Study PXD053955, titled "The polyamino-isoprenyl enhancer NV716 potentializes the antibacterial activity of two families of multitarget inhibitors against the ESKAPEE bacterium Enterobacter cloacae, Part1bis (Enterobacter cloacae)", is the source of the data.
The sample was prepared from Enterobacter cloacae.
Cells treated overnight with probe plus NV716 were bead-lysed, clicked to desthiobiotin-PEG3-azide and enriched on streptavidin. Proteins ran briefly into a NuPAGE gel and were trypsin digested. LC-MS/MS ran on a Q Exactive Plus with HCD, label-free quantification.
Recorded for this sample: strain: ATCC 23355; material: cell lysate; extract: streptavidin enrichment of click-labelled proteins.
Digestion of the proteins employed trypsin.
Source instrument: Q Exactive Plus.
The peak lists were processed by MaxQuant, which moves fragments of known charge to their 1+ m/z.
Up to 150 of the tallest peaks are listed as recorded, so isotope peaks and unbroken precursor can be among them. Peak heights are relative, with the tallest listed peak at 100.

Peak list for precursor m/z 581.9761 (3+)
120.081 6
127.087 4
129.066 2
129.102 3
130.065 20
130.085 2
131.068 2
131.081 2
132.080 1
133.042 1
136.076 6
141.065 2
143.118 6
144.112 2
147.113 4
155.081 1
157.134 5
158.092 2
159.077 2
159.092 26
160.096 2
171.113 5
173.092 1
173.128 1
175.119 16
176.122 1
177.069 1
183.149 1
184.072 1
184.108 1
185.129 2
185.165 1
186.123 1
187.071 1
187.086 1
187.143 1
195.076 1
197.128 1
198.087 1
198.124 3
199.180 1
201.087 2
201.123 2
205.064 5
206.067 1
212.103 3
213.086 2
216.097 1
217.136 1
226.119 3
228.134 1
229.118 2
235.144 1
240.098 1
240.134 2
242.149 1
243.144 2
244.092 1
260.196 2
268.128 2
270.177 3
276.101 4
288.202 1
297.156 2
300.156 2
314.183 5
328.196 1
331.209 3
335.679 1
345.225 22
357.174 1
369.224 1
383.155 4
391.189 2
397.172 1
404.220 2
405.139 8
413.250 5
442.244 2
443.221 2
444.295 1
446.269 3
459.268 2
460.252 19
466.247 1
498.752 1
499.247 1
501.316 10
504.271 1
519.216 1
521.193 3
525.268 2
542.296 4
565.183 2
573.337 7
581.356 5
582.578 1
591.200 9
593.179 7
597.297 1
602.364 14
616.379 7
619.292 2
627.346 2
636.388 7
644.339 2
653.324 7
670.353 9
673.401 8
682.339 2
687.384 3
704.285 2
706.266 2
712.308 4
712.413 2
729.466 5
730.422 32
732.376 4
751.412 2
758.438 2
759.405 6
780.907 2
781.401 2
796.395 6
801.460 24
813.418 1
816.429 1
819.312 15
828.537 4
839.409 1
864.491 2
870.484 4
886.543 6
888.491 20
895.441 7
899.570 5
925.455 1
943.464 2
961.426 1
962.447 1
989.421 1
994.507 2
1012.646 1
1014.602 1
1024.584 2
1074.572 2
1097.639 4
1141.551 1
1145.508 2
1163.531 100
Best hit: K[Carbamyl]AAVEQWSAGATGLGVR
How sure: possible
Could also be: [Carbamyl]-KAAVEQWSAGATGLGVR (unlikely)
Same sequence; the site is what is uncertain.
Organism: Enterobacter cloacae; Observed mass: 1742.906 Da
Fragment ions (first sequence):
| m/z | ion |
|---|---|
| 144.112 | a1 |
| 158.092 | y1-NH3 |
| 159.092 | imm. W |
| 160.096 | imm. W+i |
| 175.119 | y1 |
| 176.122 | y1+i |
| 198.087 | internal SAG-H2O |
| 198.124 | b4-H2O²⁺ |
| 216.097 | internal SAG |
| 226.119 | b2-NH3 |
| 228.134 | internal GLG |
| 242.149 | internal AAV |
| 243.144 | b2 |
| 297.156 | b3-NH3 |
| 300.156 | internal AVE |
| 314.183 | b3 |
| 328.196 | y7-H2O²⁺ |
| 331.209 | y3 |
| 335.679 | b6²⁺ |
| 357.174 | internal VEQ |
| 413.250 | b4 |
| 444.295 | y4 |
| 498.752 | b9-H2O²⁺ |
| 501.316 | y5 |
| 525.268 | b5-NH3 |
| 542.296 | b5 |
| 602.364 | y6 |
| 653.324 | b6-NH3 |
| 670.353 | b6 |
| 673.401 | y7 |
| 712.413 | y8-H2O |
| 730.422 | y8 |
| 801.460 | y9 |
| 839.409 | b7-NH3 |
| 870.484 | y10-H2O |
| 888.491 | y10 |
| 925.455 | b8-H2O |
| 943.464 | b8 |
| 1074.572 | y11 |